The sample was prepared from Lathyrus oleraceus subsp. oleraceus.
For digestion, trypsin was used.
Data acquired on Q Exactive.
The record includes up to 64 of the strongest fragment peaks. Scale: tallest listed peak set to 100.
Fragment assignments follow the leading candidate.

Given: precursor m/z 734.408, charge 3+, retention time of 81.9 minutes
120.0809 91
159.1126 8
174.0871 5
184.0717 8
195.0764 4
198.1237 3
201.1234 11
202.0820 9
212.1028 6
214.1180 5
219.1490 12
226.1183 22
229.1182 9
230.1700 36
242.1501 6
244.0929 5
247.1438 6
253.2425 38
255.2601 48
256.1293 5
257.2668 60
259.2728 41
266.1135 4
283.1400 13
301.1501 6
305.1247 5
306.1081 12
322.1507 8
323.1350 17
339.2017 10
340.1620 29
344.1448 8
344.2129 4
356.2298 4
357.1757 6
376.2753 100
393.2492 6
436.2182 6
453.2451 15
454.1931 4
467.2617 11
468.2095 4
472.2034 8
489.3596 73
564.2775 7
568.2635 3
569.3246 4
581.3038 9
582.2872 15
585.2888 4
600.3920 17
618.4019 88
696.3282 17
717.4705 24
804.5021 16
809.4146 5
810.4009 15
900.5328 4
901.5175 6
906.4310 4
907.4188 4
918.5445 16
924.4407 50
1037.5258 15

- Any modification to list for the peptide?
  Yes - a TMT 6/10/11-plex tag on K17.

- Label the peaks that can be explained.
  376.2753 y1+ +K[+229.1629], 489.3596 y2+ +I, 618.4019 y3+ +E, 717.4705 y4+ +V, 804.5021 y5+ +S, 918.5445 y6+ +N, 212.1028 b2+ +NP, 340.1620 b3+ +Q, 453.2451 b4+ +L, 581.3038 b5+ +Q, 696.3282 b6+ +D, 809.4146 b7+ +L, 924.4407 b8+ +D, 1037.5258 b9+ +I, 600.3920 y3-H2O+, 900.5328 y6-H2O+, 901.5175 y6-NH3+, 195.0764 b2-NH3+, 322.1507 b3-H2O+, 323.1350 b3-NH3+, 436.2182 b4-NH3+, 564.2775 b5-NH3+, 906.4310 b8-H2O+, 907.4188 b8-NH3+, 174.0871 internal NS-CO, 184.0717 internal NS-H2O, 198.1237 internal PQ-CO, 201.1234 internal DL-CO, 202.0820 internal NS, 214.1180 internal VN, 219.1490 internal FV-CO, 226.1183 internal PQ, 229.1182 internal DL, 242.1501 internal QL, 244.0929 internal QD, 247.1438 internal FV, 283.1400 internal VNS-H2O, 301.1501 internal VNS, 339.2017 internal PQL, 344.1448 internal DLD, 357.1757 internal LQD, 467.2617 internal PQLQ, 472.2034 internal QDLD, 582.2872 internal PQLQD, 120.0809 F immonium, 230.1700 whole tag

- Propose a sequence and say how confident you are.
  NPQLQDLDIFVNSVEIK[+229.1629]
Est. probability: 0.99
Lower-ranked matches: -

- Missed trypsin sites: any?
  Missed cleavages: none.

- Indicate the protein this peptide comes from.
  Vicilin (P13918, Pisum sativum), residues 278 to 294; number of other genes with the same peptide: 4.

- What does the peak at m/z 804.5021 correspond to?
  At m/z 804.5021: y5+, corresponding to the last 5 residues (SVEIK), charge 1+.

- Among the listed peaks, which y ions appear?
  y1, y2, y3, y4, y5 and y6.